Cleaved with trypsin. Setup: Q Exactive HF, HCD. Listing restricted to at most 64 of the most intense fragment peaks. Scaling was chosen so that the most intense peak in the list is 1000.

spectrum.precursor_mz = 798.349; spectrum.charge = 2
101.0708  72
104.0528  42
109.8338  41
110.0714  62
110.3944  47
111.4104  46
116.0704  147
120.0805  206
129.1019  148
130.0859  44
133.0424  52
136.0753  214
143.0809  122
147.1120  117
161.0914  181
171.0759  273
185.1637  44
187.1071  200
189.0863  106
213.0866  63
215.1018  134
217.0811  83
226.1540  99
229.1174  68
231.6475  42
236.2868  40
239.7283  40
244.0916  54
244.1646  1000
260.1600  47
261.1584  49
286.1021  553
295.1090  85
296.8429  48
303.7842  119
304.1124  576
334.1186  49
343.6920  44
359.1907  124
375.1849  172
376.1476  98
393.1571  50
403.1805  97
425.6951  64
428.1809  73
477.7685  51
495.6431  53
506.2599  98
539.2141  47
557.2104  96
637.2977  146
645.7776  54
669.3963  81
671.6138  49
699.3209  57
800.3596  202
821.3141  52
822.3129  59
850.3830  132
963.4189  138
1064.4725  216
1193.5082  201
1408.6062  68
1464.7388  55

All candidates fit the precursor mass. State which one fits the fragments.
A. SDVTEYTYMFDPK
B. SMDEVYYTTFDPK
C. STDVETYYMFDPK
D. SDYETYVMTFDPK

C
The matched b and y ions number 9 for A, 4 for B, 12 for C and 4 for D.

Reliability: high
Explained peaks:
M immonium	104.0528
F immonium	120.0805
y1-H2O	129.1019
y1-NH3	130.0859
Y immonium	136.0753
y1	147.1120
a2	161.0914
b2-H2O	171.0759
internal DV-CO	187.1071
b2	189.0863
internal DP	213.0866
internal DV	215.1018
internal TD	217.0811
y2-H2O	226.1540
internal VE	229.1174
y2	244.1646
b3-H2O	286.1021
internal YM	295.1090
b3	304.1124
y3	359.1907
a4	375.1849
b4	403.1805
internal TYY	428.1809
y4	506.2599
y5	637.2977
y6	800.3596
y7	963.4189
y8	1064.4725
y9	1193.5082